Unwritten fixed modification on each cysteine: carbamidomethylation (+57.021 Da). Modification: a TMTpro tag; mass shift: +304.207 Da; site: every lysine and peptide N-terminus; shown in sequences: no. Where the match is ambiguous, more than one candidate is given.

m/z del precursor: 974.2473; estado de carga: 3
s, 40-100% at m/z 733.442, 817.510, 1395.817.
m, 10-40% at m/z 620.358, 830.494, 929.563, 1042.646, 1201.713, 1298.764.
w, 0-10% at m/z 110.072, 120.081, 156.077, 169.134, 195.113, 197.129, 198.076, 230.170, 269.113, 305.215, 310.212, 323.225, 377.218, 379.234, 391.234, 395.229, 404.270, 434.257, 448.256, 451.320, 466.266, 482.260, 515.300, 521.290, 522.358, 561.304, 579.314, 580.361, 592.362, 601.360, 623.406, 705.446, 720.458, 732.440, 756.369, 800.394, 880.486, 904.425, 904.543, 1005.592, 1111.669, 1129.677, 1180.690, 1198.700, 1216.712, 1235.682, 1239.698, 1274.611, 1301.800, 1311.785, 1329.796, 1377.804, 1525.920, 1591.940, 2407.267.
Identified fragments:
169.134	int PV-CO
195.113	int PP
197.129	int PV
305.215	intact tag
310.212	int VIP
391.234	int PVPP
395.229	int PPVT
434.257	b1+
451.320	y1+
482.260	int PPVTS
521.290	b2+
522.358	y2+
579.314	int PPPVTS
592.362	a3+
601.360	y9++
620.358	b3+
623.406	y3+
705.446	a4+
720.458	y4+
733.442	b4+
817.510	y5+
830.494	b5+
904.543	y6+
929.563	b6+
1005.592	y7+
1042.646	b7+
1111.669	b8-H2O+
1129.677	b8+
1198.700	b9-H2O+
1201.713	y9+
1216.712	b9+
1298.764	y10+
1301.800	a10+
1311.785	b10-H2O+
1329.796	b10+
1377.804	y11-H2O+
1395.817	y11+
1525.920	b12+
1591.940	y13+
ID: ESVIPVLSSLPVPPPVTSPPTAK
Conf.: 0.99
Modified residues: only the fixed ones
Formula: C123[13C]14H228N26[15N]4O38
Theoretical neutral mass: 2919.7182 Da
Precursor error: +0.6 ppm
Explained intensity: 86%
Bond coverage: 20 of 22
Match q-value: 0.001
From protein: Collagen alpha-1(XVIII) chain (COL18A1, A0A9F2WEF8)
Protein's organism: Python bivittatus
Precursor neutral mass: 2919.720 Da

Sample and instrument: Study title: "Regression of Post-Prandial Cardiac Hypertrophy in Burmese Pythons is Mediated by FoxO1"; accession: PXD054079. Organism of origin: Python bivittatus. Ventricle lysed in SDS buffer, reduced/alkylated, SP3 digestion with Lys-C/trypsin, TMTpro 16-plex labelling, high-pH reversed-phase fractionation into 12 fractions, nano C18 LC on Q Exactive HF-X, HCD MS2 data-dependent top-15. Sample conditions: material: heart ventricle tissue; mixed: pooled feeding timepoints (TMT multiplex). Digestion of the proteins employed trypsin. Acquired on Q Exactive HF-X. Multiply charged fragments may be listed at their singly charged m/z, since the data were charge-deconvoluted.